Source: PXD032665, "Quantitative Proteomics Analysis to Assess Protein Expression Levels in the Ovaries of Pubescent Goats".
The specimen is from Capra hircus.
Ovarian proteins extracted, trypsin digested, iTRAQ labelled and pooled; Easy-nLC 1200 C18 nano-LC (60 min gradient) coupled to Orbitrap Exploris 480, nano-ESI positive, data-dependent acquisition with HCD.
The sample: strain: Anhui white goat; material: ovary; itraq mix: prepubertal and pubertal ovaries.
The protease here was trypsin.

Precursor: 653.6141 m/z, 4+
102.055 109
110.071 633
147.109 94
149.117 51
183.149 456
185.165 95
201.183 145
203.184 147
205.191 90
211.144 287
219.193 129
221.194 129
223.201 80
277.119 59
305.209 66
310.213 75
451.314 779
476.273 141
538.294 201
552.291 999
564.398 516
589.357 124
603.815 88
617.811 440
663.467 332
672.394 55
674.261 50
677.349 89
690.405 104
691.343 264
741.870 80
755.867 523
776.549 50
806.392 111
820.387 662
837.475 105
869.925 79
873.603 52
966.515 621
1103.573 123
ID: [iTRAQ8plex]-GNITFEHMFEEVPIVIK[iTRAQ8plex]
Est. probability: 99%
Chemical formula: C107[13C]14H191N27[15N]2O32S
Calculated monoisotopic mass: 2610.4341 Da
Precursor error: -2.6 ppm
Share of listed intensity explained: 83%
Bonds covered: 15 of 16
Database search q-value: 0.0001
Protein's organism: Capra hircus
Observed mass: 2610.427 Da
Order not shown by the fragments: G1-N2
Fragment matches:
mz,ion
102.06,immonium E
110.07,immonium H
183.15,internal PI-CO
211.14,internal PI
277.12,internal FE
305.21,tag ion
310.21,internal VPI
451.31,y1
476.27,b2
552.29,b7^2
564.40,y2
589.36,b3
617.81,b8^2
663.47,y3
672.39,b4-H2O
690.41,b4
691.34,b9^2
755.87,b10^2
776.55,y4
820.39,b11^2
837.48,b5
869.93,b12^2
873.60,y5
966.52,b6
1103.57,b7